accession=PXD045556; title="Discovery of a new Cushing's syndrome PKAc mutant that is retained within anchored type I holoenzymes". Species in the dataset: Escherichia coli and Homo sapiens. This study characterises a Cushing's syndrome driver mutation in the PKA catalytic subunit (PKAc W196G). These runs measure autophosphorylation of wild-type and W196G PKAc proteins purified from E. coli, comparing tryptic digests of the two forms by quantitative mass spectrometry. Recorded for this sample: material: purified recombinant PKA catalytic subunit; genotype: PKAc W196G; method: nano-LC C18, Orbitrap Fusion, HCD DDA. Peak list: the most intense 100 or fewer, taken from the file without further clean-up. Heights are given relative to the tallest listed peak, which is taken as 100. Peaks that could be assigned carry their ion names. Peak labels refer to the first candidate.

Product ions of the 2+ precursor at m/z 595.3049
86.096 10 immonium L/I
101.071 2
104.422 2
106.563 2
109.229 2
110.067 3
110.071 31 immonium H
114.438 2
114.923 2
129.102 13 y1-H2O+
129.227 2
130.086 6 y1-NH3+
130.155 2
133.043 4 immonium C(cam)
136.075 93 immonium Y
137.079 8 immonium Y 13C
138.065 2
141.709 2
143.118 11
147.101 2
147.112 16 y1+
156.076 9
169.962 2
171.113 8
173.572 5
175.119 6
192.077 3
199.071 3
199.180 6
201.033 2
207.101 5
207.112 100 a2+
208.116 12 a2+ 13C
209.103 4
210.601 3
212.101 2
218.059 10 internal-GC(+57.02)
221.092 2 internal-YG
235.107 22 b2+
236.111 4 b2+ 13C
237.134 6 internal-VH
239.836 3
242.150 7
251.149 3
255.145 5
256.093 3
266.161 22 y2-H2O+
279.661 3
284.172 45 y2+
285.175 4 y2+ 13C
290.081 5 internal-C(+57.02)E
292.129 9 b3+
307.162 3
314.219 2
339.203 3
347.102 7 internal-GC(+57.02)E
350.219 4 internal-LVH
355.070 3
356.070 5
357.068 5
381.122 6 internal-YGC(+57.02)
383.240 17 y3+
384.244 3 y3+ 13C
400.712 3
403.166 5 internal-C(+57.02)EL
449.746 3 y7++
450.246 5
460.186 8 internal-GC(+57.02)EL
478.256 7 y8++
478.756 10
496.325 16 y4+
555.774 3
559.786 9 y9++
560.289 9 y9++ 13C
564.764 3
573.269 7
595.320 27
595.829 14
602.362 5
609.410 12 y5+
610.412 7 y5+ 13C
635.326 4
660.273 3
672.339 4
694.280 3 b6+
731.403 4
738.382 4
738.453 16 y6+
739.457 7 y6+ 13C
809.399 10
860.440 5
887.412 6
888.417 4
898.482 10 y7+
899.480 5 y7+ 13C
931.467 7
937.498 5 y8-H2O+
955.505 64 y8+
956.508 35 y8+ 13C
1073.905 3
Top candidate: AYGC(+57.02)ELLVHK - 99%
Modifications: carbamidomethylation on C4
Formula: C53H84N14O15S
Precursor error: -0.7 ppm
Backbone bonds with an ion: 9 of 9
Precursor neutral mass: 1188.595 Da